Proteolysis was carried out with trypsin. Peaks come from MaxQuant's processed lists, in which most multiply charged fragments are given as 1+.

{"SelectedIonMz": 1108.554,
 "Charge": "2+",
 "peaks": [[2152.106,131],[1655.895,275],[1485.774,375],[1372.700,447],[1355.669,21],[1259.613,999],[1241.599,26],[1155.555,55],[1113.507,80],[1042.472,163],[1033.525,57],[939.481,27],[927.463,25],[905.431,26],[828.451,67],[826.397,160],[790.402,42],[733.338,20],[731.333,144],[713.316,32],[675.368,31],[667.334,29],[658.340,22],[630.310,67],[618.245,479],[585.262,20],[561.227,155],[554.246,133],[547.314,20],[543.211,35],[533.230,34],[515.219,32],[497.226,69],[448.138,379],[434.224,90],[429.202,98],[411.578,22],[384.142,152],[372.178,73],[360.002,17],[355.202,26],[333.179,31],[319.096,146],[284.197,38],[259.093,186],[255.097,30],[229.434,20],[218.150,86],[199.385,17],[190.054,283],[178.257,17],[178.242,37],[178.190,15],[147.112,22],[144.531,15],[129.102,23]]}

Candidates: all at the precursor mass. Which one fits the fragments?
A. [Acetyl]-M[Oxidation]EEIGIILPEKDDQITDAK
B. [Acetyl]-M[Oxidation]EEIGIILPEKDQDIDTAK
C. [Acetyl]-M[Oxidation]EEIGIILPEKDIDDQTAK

Choose A, [Acetyl]-M[Oxidation]EEIGIILPEKDDQITDAK. Series b and y, matched ions: 21 for A, 19 for B and 17 for C.

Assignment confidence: very high
Peak assignments: y11 (1259.61) | b5 (618.25) | y12 (1372.70) | b3 (448.14) | y13 (1485.77) | b1 (190.05) | y15 (1655.90) | internal-EE (259.09) | b7-H2O (826.40) | b4 (561.23) | b3-CH4SO (384.14) | b2 (319.10) | b6 (731.33) | b5-CH4SO (554.25) | internal-EEIG (429.20) | y4 (434.22) | y2 (218.15) | internal-EEI (372.18) | b4-CH4SO (497.23) | y11++ (630.31) | y15++ (828.45) | y9 (1033.53) | y7 (790.40) | internal-IGI (284.20) | b4-H2O (543.21) | a4 (533.23) | b6-H2O (713.32) | y6 (675.37) | y3 (333.18) | b2-CH4SO (255.10) | b6-CH4SO (667.33) | b8-H2O (939.48) | y11-H2O (1241.60) | y8 (905.43) | y1-H2O (129.10) | y1 (147.11) | y6-NH3 (658.34) | y12-NH3 (1355.67) | y5 (547.31)